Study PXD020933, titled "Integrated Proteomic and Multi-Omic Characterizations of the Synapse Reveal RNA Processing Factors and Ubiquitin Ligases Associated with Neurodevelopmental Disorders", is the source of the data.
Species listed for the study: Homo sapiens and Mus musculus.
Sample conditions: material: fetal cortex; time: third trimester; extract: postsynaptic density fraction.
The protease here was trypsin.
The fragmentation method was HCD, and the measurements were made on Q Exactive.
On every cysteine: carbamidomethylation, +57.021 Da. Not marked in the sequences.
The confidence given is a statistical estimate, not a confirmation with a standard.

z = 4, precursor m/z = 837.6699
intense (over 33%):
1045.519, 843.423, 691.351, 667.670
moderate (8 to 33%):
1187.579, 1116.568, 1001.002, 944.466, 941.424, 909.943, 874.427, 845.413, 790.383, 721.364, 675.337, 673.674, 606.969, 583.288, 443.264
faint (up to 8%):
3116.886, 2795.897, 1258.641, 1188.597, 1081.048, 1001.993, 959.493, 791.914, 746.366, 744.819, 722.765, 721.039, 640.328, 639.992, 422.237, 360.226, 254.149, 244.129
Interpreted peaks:
- y4, 360.226
- y7, 675.337
- y8, 746.366
- y9, 843.423
- y10, 944.466
- y11, 1045.519
- y12, 1116.568
- y13, 1187.579
- y14, 1258.641
- b9, 941.424
- b15^2+, 790.383
- b17^2+, 874.427
- b17^3+, 583.288
- b18^2+, 909.943
- b18^3+, 606.969
- b19^2+, 959.493
- b19^3+, 639.992
- b20^3+, 673.674
- b22^2+, 1081.048
- b22^3+, 721.039
- y18-H2O^2+, 791.914
- b20-H2O^2+, 1001.002
- internal TAA, 244.129
- b19^3+ isotope, 640.328
Proposed peptide: AEDAPAKEEPKQADVPAAVTAAAATTPAAEDAAAK
Posterior probability: 90%
Other contenders: none
Molecular formula: C142H231N39O54
Monoisotopic mass: 3346.6529 Da
Matched intensity: 69%
Backbone bonds with an ion: 15 of 34
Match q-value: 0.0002
Source protein: Neuromodulin (GAP43, P17677)
Organism: Homo sapiens
Observed mass: 3346.650 Da